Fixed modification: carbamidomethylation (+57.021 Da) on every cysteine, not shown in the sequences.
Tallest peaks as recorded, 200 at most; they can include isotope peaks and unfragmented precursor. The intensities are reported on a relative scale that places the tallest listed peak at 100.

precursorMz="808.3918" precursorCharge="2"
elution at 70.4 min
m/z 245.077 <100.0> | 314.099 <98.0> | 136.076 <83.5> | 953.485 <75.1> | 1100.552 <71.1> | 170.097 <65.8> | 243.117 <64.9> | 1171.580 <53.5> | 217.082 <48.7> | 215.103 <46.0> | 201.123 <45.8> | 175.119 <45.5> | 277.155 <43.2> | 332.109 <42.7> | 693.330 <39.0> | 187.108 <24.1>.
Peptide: DESLAFFIENQFR
Assignment confidence: 99%
Could also be: none
PTMs: none; Bonds covered: 7 of 12; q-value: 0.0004; Residues whose order the peaks leave open: D1-E2, F7-I8, E9-F12
Fragment assignments:
175.119 → y1
201.123 → internal SL
217.082 → a2
245.077 → b2
314.099 → b3-H2O
332.109 → b3
693.330 → y5
953.485 → y7
1100.552 → y8
1171.580 → y9

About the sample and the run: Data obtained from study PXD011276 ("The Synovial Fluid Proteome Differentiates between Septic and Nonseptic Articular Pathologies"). Sample species: Equus caballus. The sample: material: synovial fluid; health: osteoarthritis; extract: ProteoMiner low-abundance protein enrichment, on-bead tryptic digest. Peptides were generated by digestion with trypsin. MS used: Q Exactive.